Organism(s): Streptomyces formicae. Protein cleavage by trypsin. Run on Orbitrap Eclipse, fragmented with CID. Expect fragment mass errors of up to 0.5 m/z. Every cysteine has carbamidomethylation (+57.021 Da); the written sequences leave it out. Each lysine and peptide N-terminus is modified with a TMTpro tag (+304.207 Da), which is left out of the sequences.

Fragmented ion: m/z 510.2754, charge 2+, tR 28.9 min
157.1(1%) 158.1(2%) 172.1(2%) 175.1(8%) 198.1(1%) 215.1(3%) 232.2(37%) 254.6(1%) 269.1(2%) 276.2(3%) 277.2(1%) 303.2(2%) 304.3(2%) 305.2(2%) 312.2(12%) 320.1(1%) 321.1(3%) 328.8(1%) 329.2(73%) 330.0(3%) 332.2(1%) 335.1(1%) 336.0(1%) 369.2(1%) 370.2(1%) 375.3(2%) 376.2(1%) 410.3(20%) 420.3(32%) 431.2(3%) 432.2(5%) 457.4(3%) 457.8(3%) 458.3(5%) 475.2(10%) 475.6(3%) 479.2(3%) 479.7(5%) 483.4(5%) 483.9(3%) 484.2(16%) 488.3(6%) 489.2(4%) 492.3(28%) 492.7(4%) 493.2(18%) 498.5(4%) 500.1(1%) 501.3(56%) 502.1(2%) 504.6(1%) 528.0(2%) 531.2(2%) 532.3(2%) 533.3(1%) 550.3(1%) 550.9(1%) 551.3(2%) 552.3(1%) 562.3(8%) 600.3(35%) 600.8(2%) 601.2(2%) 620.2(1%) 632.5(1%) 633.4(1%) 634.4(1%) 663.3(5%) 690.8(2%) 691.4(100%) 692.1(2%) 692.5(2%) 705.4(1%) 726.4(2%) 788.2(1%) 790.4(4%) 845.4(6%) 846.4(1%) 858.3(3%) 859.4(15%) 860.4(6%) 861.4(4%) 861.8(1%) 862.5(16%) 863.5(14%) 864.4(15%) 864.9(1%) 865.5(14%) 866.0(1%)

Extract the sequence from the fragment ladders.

The 2+ precursor at m/z 510.2754 corresponds to a neutral mass of 1018.536 Da.

y series read C-terminus first; origin at water plus a proton (19.018):
y1 175.1: +156.1 = R
y2 232.2: +57.1 = G
y3 329.2: +97.0 = P
y4 458.3: +129.1 = E
y6 600.3: +142.0 = perhaps A + A
Gap from the last y ion to MH+: 419.2 = D with the terminal +304.21

b ladder, read from the N-terminal end, beginning with a proton (1.007):
b1 420.3: +419.3 = D with the terminal +304.21
b3 562.3: +142.0 = perhaps A + A
b4 691.4: +129.1 = E
b6 845.4: +154.0 = a gap, perhaps G + P
Gap between the last b ion and the whole peptide (MH+, less water): 156.1 = R

Putting the steps together: D[142.0]EPGR. This is not a full sequence.

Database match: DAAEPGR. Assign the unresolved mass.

Gap 142.0 -> AA (142.074)
The whole peptide comes to 1018.537 Da, against 1018.536 measured.

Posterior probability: 0.98
Assignments:
  691.4 b4+
  329.2 y3+
  501.3 precursor-H2O++
  232.2 y2+
  600.3 y6+
  420.3 b1+
  312.2 y3-NH3+
  175.1 y1+
  562.3 b3+
  845.4 b6+
  458.3 y4+
  215.1 y2-NH3+
  846.4 b6+ iso1